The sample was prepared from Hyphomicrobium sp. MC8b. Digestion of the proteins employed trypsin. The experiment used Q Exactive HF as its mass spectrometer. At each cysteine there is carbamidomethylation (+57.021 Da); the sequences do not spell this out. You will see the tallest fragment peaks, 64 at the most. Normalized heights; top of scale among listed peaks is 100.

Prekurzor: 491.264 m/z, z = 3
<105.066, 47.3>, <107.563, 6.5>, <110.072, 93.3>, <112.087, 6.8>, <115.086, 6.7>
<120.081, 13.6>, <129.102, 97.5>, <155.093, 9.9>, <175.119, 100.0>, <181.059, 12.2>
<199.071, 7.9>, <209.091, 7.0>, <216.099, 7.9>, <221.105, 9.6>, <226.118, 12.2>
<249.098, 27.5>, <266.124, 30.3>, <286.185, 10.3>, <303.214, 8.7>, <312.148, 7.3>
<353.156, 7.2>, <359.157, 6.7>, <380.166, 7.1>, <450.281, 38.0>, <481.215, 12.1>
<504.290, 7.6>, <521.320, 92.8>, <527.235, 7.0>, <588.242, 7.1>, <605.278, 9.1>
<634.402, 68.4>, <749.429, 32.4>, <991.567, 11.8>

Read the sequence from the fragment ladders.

Given a precursor m/z of 491.264 and a charge of 3+, the neutral mass equals 1470.770 Da.

Reading from the C-terminal end, the y series starts at water plus a proton (19.018):
y1 175.119: +156.101 = R
y2 303.214: +128.095 = K
y3 450.281: +147.067 = F
y4 521.320: +71.039 = A
y5 634.402: +113.082 = L/I
y6 749.429: +115.027 = D
y8 991.567: +242.138 = a gap that fits E + L/I, or K + N (order open)
From: last y ion; to: whole peptide (MH+); difference: 480.21 = a gap, left open

b-ion series, N-terminus onward, starting at 1.007 (a proton):
b2 216.099: +215.092 = a gap that fits N + T, or Q + S (order open)
b3 353.156: +137.057 = H
b4 481.215: +128.059 = Q

So far the sequence reads [gap 215.092]HQ[gap 242.138]DLAFKR, with masses in place of the unread parts. I and L are not distinguished.

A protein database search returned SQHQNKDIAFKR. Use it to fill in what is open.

SQ accounts for the 215.092 gap (calc. 215.091).
NK accounts for the 242.138 gap (calc. 242.138).
Its calculated mass is 1470.769 Da, and the precursor gives 1470.770.

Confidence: 99%
Fragment matches: 175.119 y1 +R | 303.214 y2 +K | 450.281 y3 +F | 521.320 y4 +A | 634.402 y5 +I | 749.429 y6 +D | 991.567 y8 +NK | 216.099 b2 +SQ | 353.156 b3 +H | 481.215 b4 +Q | 286.185 y2-NH3 | 504.290 y4-NH3 | 199.071 b2-NH3 | 266.124 int. QH | 380.166 int. HQN | 110.072 Imm-H | 112.087 Imm-R-NH3 | 120.081 Imm-F